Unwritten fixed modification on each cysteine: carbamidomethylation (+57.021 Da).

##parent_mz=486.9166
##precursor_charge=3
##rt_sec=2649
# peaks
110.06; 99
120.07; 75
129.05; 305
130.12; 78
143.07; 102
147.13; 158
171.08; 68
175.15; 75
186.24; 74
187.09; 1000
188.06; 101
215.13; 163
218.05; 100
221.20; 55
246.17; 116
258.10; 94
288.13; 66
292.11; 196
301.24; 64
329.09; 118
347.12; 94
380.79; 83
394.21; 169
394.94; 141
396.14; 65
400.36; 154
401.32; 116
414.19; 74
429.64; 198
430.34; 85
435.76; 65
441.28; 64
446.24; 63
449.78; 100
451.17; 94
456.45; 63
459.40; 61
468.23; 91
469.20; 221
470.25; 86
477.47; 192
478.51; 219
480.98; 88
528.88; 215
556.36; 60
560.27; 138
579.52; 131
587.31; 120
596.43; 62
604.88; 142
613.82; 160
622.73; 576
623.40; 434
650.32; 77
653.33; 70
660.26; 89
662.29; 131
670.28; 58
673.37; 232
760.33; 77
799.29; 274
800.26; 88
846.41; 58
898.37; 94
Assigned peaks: 147.13 y1+, 246.17 y2+, 662.29 y5+, 799.29 y6+, 400.36 y6++, 898.37 y7+, 449.78 y7++, 528.88 y9++, 579.52 y10++, 622.73 y11++, 215.13 b2+, 660.26 b7+, 129.05 y1-H2O+, 613.82 y11-H2O++, 670.28 y12-H2O++, 187.09 a2+, 480.98 prec-H2O+++, 110.06 Imm-H, 800.26 y6+ 13C
Possible peptides:
* TLSTSAVHCQQVK [99%]
Molecular formula: C60H103N19O21S; Calculated monoisotopic mass: 1457.7297 Da; Source protein: 5-aminolevulinate synthase, non-specific, mitochondrial (Alas1, Q8VC19); Position in protein: 47-59; Measured neutral mass: 1457.728 Da; Order not fixed by the main ion series: T1-L2, S5-A6, C9-Q11

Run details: Source organism: Mus musculus. The study asks how the piRNA-guided protein MIWI2 directs de novo DNA methylation of young transposable elements in male foetal germ cells. Anti-HA affinity purifications from foetal testes of mice carrying HA-tagged SPOCD1 were compared with the same purification from wild-type testes to find SPOCD1-associated proteins, with lysates treated with benzonase. Conditions of this sample: material: foetal testis; time: embryonic day 16.5; genotype: Spocd1 HA-tagged (Spocd1HA/+); treatment: benzonase; extract: anti-HA immunoprecipitation. Proteins were cut into peptides with trypsin. Recorded with HCD fragmentation (instrument: Orbitrap Fusion Lumos). Expect fragment mass errors of up to 0.5 m/z.